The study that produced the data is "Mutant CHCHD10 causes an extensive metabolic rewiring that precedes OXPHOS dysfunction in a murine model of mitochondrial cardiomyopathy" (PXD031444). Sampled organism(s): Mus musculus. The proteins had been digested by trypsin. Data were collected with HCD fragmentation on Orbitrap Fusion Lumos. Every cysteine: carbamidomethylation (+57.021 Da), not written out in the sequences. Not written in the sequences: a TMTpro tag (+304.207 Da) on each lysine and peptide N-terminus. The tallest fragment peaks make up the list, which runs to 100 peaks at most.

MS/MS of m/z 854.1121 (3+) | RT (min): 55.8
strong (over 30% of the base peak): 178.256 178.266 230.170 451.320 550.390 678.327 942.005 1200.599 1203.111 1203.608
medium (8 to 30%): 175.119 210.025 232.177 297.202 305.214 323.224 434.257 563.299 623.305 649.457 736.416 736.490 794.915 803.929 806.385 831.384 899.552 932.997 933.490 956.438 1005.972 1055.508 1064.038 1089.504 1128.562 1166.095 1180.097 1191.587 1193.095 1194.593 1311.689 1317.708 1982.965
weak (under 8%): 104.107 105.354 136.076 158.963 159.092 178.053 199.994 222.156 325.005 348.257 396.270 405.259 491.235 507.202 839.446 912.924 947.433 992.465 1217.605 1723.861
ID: EEDQPADRWTEYSVVK
Match confidence: secure
Also possible: -
Mods: only the fixed ones | Elemental formula: C101[13C]14H176N24[15N]4O37 | Order taken from the database: P5-D7, W9-E11
Peaks accounted for: 451.32 [y(1)]; 550.39 [y(2)]; 649.46 [y(3)]; 736.49 [y(4)]; 899.55 [y(5)]; 736.42 [y(9)^2+]; 942.01 [y(13)^2+]; 1064.04 [y(15)^2+]; 434.26 [b(1)]; 563.30 [b(2)]; 678.33 [b(3)]; 806.39 [b(4)]; 1089.50 [b(7)]; 623.31 [b(8)^2+]; 831.38 [b(11)^2+]; 912.92 [b(12)^2+]; 956.44 [b(13)^2+]; 1005.97 [b(14)^2+]; 1055.51 [b(15)^2+]; 933.00 [y(13)-H2O^2+]; 933.49 [y(13)-NH3^2+]; 947.43 [b(13)-H2O^2+]; 136.08 [immonium Y]; 159.09 [immonium W]; 305.21 [tag ion]